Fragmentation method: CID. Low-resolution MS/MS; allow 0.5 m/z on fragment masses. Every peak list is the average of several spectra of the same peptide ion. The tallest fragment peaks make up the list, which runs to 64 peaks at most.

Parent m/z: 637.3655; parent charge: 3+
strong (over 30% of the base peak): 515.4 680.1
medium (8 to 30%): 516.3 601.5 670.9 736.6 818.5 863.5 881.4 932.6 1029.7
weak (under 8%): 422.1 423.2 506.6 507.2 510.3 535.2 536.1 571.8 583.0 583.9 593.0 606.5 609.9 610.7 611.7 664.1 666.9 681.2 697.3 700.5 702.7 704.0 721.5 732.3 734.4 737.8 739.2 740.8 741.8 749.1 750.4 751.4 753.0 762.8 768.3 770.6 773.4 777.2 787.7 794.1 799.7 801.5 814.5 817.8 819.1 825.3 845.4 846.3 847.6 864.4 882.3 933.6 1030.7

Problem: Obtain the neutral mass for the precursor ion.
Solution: The m/z less the proton mass (1.00728), all multiplied by 3, is 1909.075 Da.

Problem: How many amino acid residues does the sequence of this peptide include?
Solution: The peptide has 16 residues.

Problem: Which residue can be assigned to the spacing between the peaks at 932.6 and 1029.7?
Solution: The spacing of 97.1 matches proline (P), whose residue mass is 97.1.

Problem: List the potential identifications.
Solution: QM[Oxidation]YIESLPPVLILHLK
Conf.: 99%

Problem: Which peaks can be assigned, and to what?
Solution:
510.3: y4
515.4: y9++
670.9: y12-H2O++
680.1: y12++
736.6: y6 or y13++
768.3: b6
863.5: b7-H2O
881.4: b7
882.3: b7 isotope
932.6: y8
933.6: y8 isotope
1029.7: y9
1030.7: y9 isotope

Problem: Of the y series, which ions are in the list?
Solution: y4, y8, y9 and y12.

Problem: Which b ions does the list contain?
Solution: b6 and b7.

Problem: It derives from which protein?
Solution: Probable ubiquitin carboxyl-terminal hydrolase 3 (ubp3, O94269), residues 379 to 394.